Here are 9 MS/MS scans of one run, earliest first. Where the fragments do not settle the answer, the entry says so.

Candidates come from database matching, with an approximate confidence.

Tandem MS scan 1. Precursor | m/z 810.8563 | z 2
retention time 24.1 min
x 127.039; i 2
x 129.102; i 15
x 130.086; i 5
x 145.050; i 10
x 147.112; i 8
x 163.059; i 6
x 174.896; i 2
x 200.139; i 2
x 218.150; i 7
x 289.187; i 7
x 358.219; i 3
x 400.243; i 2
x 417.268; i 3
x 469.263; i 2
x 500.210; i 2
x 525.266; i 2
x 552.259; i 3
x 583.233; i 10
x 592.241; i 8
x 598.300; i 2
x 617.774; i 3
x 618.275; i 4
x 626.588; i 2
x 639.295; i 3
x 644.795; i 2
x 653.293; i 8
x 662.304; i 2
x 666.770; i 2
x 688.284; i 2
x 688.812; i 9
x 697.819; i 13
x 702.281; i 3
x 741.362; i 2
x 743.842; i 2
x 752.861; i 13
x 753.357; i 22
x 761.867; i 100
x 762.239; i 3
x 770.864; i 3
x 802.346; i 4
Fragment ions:
- 147.11: y1 +K
- 218.15: y2 +A
- 289.19: y3 +A
- 400.24: b3 +RSR
- 666.77: b11^2
- 702.28: b12^2 +A
- 129.10: y1-18
- 130.09: y1-17
- 200.14: y2-18
- 469.26: b4-98
- 598.30: b5-98
- 552.26: b10-98^2
- 592.24: b10-18^2
- 617.77: b11-98^2
- 653.29: b12-98^2
- 688.81: b13-98^2
- 761.87: prec-98^2
- 802.35: prec-17^2
- 618.28: b11-98^2 13C
Sequence: RSRS(ph)ESETSTMAAK (55%); or RSRSESETS(ph)TMAAK (15%); or RSRSES(ph)ETSTMAAK (10%); or RSRSESETST(ph)MAAK (5%)
Observed mass: 1619.698 Da

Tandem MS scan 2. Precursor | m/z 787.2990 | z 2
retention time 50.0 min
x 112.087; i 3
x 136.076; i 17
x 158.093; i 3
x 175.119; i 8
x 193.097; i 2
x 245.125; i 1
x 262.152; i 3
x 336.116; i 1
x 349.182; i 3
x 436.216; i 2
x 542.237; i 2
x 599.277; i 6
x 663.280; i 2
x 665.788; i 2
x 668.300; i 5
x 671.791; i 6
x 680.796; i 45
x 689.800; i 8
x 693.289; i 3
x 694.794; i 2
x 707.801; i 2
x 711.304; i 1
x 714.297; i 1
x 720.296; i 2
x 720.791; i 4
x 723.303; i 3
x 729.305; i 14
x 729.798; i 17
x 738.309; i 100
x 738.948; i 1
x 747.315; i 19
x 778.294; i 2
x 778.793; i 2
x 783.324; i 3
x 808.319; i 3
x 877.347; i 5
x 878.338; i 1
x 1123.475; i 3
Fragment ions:
- 175.12: y1 +R
- 262.15: y2 +S
- 349.18: y3 +S
- 436.22: y4 +S
- 599.28: y5 +Y
- 729.80: y13^2
- 336.12: b3 +DGY
- 693.29: b7
- 808.32: b8 +D
- 158.09: y1-17
- 245.13: y2-17
- 668.30: y6-98
- 783.32: y7-98
- 542.24: y10-98^2
- 680.80: y13-98^2
- 720.79: y13-18^2
- 877.35: b9-98
- 738.31: prec-98^2
- 778.29: prec-18^2
- 778.79: prec-17^2
- 112.09: immonium R-17
- 136.08: immonium Y
Sequence: DGYGGSRDS(ph)YSSSR (99%)
Precursor mass error: -0.5 ppm; Bonds covered: 9 of 13; Observed mass: 1572.583 Da

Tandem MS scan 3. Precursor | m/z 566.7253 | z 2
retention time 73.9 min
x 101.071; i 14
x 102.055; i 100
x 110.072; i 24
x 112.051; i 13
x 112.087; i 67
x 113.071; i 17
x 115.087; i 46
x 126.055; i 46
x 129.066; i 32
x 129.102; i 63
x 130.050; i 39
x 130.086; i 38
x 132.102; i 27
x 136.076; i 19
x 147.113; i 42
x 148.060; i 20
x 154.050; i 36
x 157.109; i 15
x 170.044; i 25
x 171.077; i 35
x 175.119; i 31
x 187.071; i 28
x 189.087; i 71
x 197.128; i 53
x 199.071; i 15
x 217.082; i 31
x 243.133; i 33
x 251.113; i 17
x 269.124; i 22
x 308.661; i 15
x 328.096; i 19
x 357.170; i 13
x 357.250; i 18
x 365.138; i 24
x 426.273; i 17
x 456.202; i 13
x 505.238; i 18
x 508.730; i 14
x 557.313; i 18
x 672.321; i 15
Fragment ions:
- 147.11: y1 +K
- 357.25: y3 +PI
- 129.10: y1-18
- 130.09: y1-17
- 426.27: y4-98
- 557.31: y5-98
- 199.07: b2-17
- 101.07: a1
Sequence: QSM(ox)DMS(ph)PIK (85%)
Precursor mass error: +1.7 ppm; Bonds covered: 2 of 8; Observed mass: 1131.436 Da

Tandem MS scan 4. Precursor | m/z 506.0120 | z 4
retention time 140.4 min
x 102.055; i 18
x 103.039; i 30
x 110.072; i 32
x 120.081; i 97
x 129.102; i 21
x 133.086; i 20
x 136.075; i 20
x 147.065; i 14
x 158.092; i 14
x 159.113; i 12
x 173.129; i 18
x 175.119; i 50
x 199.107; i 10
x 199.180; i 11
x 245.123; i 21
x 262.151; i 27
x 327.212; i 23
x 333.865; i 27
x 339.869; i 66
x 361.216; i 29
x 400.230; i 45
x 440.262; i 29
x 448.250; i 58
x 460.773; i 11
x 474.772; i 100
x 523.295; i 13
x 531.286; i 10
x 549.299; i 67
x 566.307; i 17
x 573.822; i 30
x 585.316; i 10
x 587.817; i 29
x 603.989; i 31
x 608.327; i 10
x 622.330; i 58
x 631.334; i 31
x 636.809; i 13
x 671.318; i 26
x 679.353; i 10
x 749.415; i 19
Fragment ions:
- 175.12: y1 +R
- 262.15: y2 +S
- 361.22: y3 +V
- 448.25: y4 +S
- 549.30: y5 +T
- 749.42: y7 +SL
- 327.21: b3 +RLG
- 440.26: b8^2
- 636.81: b11^2 +S(ph)PE
- 158.09: y1-17
- 245.12: y2-17
- 531.29: y5-18
- 474.77: b9-98^2
- 523.30: b10-98^2
- 587.82: b11-98^2
- 631.33: b12-98^2
- 671.32: b12-18^2
- 102.06: immonium E
Sequence: RLGGLRPES(ph)PESLTSVSR (99%)
Precursor mass error: +4.3 ppm; Bonds covered: 8 of 17; Observed mass: 2020.019 Da

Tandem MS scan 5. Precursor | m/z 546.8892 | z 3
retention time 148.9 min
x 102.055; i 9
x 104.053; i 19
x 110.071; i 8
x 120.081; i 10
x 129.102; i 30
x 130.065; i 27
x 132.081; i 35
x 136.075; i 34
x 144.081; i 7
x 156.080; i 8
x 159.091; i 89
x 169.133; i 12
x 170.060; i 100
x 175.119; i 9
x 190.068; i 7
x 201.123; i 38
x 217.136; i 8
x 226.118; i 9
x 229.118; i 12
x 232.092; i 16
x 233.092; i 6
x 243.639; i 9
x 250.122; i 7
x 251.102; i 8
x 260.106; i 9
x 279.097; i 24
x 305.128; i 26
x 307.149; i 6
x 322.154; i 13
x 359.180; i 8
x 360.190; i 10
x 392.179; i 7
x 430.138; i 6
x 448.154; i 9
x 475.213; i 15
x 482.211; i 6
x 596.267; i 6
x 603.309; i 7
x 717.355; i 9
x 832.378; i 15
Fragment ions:
- 232.09: y3-98
- 360.19: y4-98
- 475.21: y5-98
- 603.31: y6-98
- 717.36: y7-98
- 359.18: y7-98^2
- 832.38: y8-98
- 482.21: y9-98^2
- 596.27: y11-98^2
- 322.15: a2
- 392.18: int. YDL
- 104.05: immonium M
- 136.08: immonium Y
- 159.09: immonium W
Sequence: WYDLMDNKDKGSS(ph) (75%); or WYDLMDNKDKGS(ph)S (25%)
Observed mass: 1637.646 Da

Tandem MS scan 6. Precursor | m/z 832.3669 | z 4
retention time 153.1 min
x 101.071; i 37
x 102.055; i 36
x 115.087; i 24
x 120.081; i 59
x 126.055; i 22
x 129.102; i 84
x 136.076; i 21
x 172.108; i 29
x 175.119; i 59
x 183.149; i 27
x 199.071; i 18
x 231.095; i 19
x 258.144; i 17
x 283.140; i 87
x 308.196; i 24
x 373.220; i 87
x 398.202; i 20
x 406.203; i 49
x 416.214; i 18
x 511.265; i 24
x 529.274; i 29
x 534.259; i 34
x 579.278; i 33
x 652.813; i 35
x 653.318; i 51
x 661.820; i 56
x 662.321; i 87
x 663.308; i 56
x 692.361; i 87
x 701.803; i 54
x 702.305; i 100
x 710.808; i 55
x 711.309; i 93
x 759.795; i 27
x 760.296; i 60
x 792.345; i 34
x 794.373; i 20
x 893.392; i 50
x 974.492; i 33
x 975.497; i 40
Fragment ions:
- 175.12: y1 +R
- 406.20: y4 +GSS
- 534.26: y5 +Q
- 663.31: y6 +E
- 792.35: y7 +E
- 893.39: y8 +T
- 115.09: a2
- 258.14: int. SVA
- 101.07: immonium Q
- 102.06: immonium E
- 120.08: immonium F
Sequence: AAFTT(ph)PDHAPLSPQSSVASSGSEQTEEQGSSR (30%); or AAFTTPDHAPLS(ph)PQSSVASSGSEQTEEQGSSR (15%); or AAFT(ph)TPDHAPLSPQSSVASSGSEQTEEQGSSR (5%)
Observed mass: 3325.438 Da

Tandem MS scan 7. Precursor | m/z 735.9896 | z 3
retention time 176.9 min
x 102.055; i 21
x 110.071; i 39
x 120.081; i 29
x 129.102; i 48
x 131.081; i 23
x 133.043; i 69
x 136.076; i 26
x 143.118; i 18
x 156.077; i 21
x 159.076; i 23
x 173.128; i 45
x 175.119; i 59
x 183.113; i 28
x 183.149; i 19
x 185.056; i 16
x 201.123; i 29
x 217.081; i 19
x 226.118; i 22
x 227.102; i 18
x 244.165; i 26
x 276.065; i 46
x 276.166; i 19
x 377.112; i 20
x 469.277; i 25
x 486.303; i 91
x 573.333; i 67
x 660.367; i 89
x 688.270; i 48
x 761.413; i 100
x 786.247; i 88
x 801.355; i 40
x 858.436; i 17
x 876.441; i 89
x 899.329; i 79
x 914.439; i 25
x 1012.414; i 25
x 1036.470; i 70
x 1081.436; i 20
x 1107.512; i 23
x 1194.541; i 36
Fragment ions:
- 175.12: y1 +R
- 276.17: y2 +T
- 486.30: y4 +PL
- 573.33: y5 +S
- 660.37: y6 +S
- 761.41: y7 +T
- 876.44: y8 +D
- 1036.47: y9 +C(cam)
- 1107.51: y10 +A
- 1194.54: y11 +S
- 786.25: b6
- 899.33: b7 +L
- 1012.41: b8 +L
- 469.28: y4-17
- 858.44: y8-18
- 688.27: b6-98
- 801.36: b7-98
- 914.44: b8-98
- 1081.44: b9-18
- 131.08: int. SA-28
- 159.08: int. SA
- 173.13: int. LS-28
- 183.11: int. LS-18
- 201.12: int. LS
- 217.08: int. DT
- 276.07: int. C(cam)D
- 377.11: int. C(cam)DT
- 133.04: immonium C(cam)
Sequence: TRS(ph)MDDLLSAC(cam)DTSSPLTR (80%); or T(ph)RSMDDLLSAC(cam)DTSSPLTR (15%)
Observed mass: 2204.947 Da

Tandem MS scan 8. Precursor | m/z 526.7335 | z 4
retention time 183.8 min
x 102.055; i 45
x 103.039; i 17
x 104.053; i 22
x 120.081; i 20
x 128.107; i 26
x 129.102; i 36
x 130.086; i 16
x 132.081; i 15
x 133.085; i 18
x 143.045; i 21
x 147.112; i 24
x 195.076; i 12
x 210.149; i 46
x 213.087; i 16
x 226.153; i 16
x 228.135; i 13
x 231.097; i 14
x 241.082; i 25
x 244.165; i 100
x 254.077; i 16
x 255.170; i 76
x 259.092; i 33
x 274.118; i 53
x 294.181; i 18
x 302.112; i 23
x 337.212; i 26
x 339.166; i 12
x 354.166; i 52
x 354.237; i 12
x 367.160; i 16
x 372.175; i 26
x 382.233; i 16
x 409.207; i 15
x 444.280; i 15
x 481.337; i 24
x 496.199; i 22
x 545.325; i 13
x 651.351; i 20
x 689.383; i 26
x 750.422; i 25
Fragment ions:
- 147.11: y1 +K
- 244.17: y2 +P
- 444.28: y4 +SI
- 545.33: y5 +T
- 689.38: y7 +GS
- 259.09: b2 +EE
- 372.18: b3 +L
- 129.10: y1-18
- 130.09: y1-17
- 226.15: y2-18
- 241.08: b2-18
- 354.17: b3-18
- 102.06: a1
- 231.10: a2
- 104.05: immonium M
Sequence: EELMSS(ph)DLEETAGSTSIPK (40%); or EELMSSDLEET(ph)AGSTSIPK (25%); or EELMS(ph)SDLEETAGSTSIPK (25%)
Observed mass: 2102.905 Da

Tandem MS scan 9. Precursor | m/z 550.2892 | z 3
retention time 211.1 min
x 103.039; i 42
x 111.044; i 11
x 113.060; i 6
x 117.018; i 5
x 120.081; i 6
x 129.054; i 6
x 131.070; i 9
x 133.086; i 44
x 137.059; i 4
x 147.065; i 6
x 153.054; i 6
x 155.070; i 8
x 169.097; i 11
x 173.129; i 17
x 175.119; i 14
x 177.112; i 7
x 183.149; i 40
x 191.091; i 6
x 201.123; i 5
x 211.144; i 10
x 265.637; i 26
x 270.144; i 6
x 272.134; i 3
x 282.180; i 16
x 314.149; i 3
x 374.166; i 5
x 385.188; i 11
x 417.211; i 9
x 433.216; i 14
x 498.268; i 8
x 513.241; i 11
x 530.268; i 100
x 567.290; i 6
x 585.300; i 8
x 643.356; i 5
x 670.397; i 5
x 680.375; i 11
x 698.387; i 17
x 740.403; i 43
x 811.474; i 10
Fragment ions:
- 175.12: y1 +R
- 433.22: y4 +GSN
- 530.27: y5 +P
- 265.64: y5^2
- 643.36: y6 +I
- 740.40: y7 +P
- 201.12: b2 +SI
- 272.13: y2-17
- 513.24: y5-17
- 270.14: b3-98
- 417.21: b4-98
- 585.30: b6-98
- 698.39: b7-98
- 811.47: b8-98
- 173.13: a2
- 169.10: int. PA
- 183.15: int. LP-28
- 211.14: int. LP
- 282.18: int. PAL
- 120.08: immonium F
Sequence: SIS(ph)FPALLPIPGSNR (90%); or S(ph)ISFPALLPIPGSNR (10%)
Precursor mass error: +4.4 ppm; Bonds covered: 6 of 14; Observed mass: 1647.846 Da

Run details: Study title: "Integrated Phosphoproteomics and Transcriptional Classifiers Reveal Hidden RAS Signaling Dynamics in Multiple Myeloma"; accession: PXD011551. The sample material stems from Homo sapiens. Sample details: health: multiple myeloma; strain: AMO-1; extract: phosphopeptide enrichment (Fe3+-IMAC). Cleavage enzyme: trypsin. Acquired on Q Exactive Plus with HCD.